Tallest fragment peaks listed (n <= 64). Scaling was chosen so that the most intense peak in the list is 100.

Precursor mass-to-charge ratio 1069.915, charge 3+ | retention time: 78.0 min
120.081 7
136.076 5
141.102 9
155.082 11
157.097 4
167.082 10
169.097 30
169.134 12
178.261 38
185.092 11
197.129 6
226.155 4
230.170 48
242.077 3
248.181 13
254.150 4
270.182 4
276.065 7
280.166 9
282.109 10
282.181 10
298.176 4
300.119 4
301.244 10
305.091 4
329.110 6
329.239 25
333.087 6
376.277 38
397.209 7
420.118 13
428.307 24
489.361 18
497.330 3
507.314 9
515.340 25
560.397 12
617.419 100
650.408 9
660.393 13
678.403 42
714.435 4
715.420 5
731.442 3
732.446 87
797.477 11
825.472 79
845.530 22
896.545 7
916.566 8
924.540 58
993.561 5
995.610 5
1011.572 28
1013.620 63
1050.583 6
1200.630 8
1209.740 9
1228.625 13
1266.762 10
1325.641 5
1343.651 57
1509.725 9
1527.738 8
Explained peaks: 376.28: y1, 489.36: y2, 560.40: y3, 617.42: y4, 732.45: y5, 845.53: y6, 916.57: y7, 1013.62: y8, 507.31: y8 2+, 1209.74: y10, 1266.76: y11, 329.24: b1, 428.31: b2, 515.34: b3, 678.40: b4, 825.47: b5, 924.54: b6, 1011.57: b7, 1228.63: b9, 1343.65: b10, 1527.74: b12, 715.42: y5-NH3, 497.33: b3-H2O, 660.39: b4-H2O, 993.56: b7-H2O, 1050.58: b8-H2O, 1325.64: b10-H2O, 1509.73: b12-H2O, 301.24: a1, 650.41: a4, 797.48: a5, 896.55: a6, 1200.63: a9, 141.10: int(PA-CO), 155.08: int(GP), 157.10: int(PS-CO), 167.08: int(PS-H2O), 169.10: int(PA), 169.13: int(PV-CO), 185.09: int(PS), 197.13: int(PV), 254.15: int(GPV), 276.07: int(C(cam)D), 280.17: int(PSI-H2O), 282.11: int(DPS-H2O), 282.18: int(PAI), 298.18: int(PSI), 300.12: int(DPS), 305.09: int(SGC(cam)), 333.09: int(GC(cam)D), 397.21: int(PAIN(deam)), 420.12: int(SGC(cam)D), 120.08: imm F, 136.08: imm Y, 230.17: intact tag
Putative IDs: {"(tmt)-VVSYFVSGC(cam)DPSIMGIGPVPAIN(deam)GALK(tmt)": "firm, 99%"}
Elemental formula: C140[13C]8H237N31[15N]2O41S2
Theoretical neutral mass: 3206.7125 Da
Matched intensity: 93%
Backbone bonds with an ion: 20 of 26
Measured neutral mass: 3206.723 Da

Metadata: The sample was obtained from Cricetulus griseus. Sample conditions: tmt channels: CHO-K1-IgG cells, CHL-YN-IgG cells, lung tissue (triplicates); fraction: 24. The protein sample was treated with trypsin for digestion. Data were collected with HCD fragmentation on Orbitrap Fusion Lumos.